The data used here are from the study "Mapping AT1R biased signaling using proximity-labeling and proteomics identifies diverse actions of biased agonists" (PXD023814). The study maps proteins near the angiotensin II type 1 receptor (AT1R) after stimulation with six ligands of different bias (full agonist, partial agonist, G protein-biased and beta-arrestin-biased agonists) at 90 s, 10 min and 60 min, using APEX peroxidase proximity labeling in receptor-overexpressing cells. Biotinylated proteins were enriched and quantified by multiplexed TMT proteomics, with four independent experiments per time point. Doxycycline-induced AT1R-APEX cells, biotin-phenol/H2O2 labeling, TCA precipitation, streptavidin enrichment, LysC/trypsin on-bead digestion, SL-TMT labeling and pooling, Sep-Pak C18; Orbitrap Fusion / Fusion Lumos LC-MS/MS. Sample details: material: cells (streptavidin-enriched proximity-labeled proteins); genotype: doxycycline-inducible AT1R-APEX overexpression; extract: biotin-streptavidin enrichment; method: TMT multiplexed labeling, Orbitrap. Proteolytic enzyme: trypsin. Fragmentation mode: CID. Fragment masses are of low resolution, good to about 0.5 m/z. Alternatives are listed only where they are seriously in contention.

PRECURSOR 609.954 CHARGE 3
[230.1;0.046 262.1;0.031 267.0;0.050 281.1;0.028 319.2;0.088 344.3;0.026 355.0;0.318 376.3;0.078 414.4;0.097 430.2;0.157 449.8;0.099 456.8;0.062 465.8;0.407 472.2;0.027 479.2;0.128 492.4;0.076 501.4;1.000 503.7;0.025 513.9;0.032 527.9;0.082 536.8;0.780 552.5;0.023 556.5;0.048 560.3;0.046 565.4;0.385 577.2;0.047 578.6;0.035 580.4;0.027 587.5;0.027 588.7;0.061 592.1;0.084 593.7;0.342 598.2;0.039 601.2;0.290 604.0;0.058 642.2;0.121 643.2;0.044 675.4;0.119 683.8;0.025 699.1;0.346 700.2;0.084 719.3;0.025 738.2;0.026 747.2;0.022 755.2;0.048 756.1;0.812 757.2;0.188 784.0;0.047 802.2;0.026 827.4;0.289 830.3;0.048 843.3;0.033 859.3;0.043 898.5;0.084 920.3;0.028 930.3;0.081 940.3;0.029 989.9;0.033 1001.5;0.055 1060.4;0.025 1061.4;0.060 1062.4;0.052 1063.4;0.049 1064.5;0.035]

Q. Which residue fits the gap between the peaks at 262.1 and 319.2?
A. The spacing of 57.1 matches glycine (G), whose residue mass is 57.0.

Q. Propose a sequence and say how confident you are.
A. (tmt)-SIEDQGAAAGGYC(cam)GSR
Assignment confidence: 0.99

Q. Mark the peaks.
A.
y2: 262.1
y3: 319.2
y8^2: 414.4
b2: 430.2
y9^2: 449.8
b7^2: 465.8
y4: 479.2
b8^2: 501.4
y11^2: 513.9
b9-H2O^2: 527.9
b9^2: 536.8
b10^2: 565.4
b11^2: 593.7
y5: 642.2
y5 iso1: 643.2
b12^2: 675.4
y6: 699.1
y6 iso1: 700.2
y7-H2O: 738.2
y7 or y15^2: 756.1
b5: 802.2
b15^2 or y8: 827.4
b6: 859.3
y9: 898.5
b7: 930.3
b8: 1001.5

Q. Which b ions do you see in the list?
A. b2, b5, b6, b7, b8, b9, b10, b11 and b12.